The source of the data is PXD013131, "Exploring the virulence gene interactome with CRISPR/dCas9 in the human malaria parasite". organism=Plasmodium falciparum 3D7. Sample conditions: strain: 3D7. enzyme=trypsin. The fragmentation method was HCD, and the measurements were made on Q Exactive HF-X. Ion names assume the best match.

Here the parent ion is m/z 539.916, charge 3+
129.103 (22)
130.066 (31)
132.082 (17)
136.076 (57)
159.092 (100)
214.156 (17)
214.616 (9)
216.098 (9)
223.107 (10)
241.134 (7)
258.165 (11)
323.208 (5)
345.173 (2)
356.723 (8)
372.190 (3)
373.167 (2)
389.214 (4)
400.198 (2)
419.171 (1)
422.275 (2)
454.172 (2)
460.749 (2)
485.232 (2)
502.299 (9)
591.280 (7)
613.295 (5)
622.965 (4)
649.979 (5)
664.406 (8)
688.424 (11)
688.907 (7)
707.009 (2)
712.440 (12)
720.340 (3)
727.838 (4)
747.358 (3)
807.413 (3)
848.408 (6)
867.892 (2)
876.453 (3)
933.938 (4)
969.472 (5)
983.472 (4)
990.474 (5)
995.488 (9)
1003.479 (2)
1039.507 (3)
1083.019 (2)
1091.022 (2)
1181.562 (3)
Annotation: y1-H2O 129.103 | y2-NH3++ 130.066 | immonium Y 136.076 | immonium W 159.092 | int(TN) 216.098 | a2 223.107 | y3-H2O 373.167 | b3-H2O 419.171 | y9++ 591.280 | y11++ 727.838 | y6 747.358 | y7 848.408 | y8 995.488 | y9 1181.562
Proposed peptide: YSWWFTNKNDEK
Conf.: very likely
Elemental formula: C76H100N18O22 | Monoisotopic mass: 1616.7260 Da | Explained intensity: 58% | Backbone bonds with an ion: 5 of 11 | Protein: Rhoptry protein (PF3D7_1229300, Q8I5C6) | Protein's organism: Plasmodium falciparum | Measured neutral mass: 1616.726 Da | Residues whose order the peaks leave open: S2-W3, N7-K12